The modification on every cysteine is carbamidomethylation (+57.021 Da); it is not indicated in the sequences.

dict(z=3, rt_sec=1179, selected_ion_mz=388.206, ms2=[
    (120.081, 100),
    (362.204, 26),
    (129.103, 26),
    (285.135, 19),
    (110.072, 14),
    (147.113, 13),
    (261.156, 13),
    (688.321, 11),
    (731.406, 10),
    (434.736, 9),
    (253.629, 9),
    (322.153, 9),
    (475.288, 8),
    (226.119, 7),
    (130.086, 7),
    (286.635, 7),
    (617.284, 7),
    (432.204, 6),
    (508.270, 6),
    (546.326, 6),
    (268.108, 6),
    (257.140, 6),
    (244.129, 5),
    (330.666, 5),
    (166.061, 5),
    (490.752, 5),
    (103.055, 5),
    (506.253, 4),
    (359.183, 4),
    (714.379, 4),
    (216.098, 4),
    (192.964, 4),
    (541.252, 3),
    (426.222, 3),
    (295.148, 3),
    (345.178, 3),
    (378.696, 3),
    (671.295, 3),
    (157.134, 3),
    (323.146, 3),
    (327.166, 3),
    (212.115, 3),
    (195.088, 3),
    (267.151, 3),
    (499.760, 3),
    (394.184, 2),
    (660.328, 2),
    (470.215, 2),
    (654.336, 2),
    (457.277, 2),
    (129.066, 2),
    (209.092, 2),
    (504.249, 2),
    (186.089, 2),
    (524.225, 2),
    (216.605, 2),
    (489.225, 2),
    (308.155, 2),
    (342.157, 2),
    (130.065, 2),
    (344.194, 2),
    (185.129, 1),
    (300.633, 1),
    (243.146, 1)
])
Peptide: FFHGQALTNK (99%)
Formula: C54H79N15O14
Explained peaks: 110.07: immonium H; 120.08: immonium F; 129.10: y1-H2O; 130.09: y1-NH3; 147.11: y1; 157.13: internal-AL-CO; 185.13: internal-AL; 186.09: internal-GQ; 195.09: internal-HG; 216.10: internal-TN; 216.61: b3++; 243.15: y2-H2O; 244.13: y2-NH3; 257.14: internal-FH-CO; 261.16: y2; 267.15: a2; 285.14: internal-FH; 295.15: b2; 300.63: b5-NH3++; 323.15: internal-HGQ; 342.16: internal-FHG; 344.19: y3-H2O; 345.18: y3-NH3; 362.20: y3; 394.18: internal-HGQA; 426.22: y8-NH3++; 432.20: b3; 434.74: y8++; 457.28: y4-H2O; 470.22: internal-FHGQ; 475.29: y4; 489.23: b4; 499.76: y9-NH3++; 508.27: y9++; 546.33: y5; 617.28: b5; 660.33: a6; 671.30: b6-NH3; 688.32: b6; 714.38: y7-NH3; 731.41: y7

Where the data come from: Species: Homo sapiens. Recorded for this sample: material: blood plasma. Precursors were fragmented using HCD.